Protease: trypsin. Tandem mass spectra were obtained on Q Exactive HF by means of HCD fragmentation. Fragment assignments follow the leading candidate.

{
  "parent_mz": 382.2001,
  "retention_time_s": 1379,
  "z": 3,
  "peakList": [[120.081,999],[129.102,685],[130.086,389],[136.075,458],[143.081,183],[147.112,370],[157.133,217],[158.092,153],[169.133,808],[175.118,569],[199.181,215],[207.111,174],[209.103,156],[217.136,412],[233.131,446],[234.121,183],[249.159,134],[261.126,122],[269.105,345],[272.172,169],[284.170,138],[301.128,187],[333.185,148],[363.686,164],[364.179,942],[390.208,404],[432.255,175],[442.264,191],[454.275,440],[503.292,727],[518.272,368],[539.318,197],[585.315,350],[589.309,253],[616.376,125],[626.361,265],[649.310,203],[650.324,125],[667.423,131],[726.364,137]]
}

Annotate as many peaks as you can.
y1 +K: 147.112
y2 +H: 284.170
y4 +FS: 518.272
y5 +A: 589.309
y6 +H: 726.364
y6++: 363.686
b2 +AA: 143.081
y1-H2O: 129.102
y1-NH3: 130.086
F immonium: 120.081
Y immonium: 136.075

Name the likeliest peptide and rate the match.
AAIYHAFSHK, 0.99

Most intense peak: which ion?
What appears at m/z 120.081 is F immonium, namely the immonium ion of phenylalanine.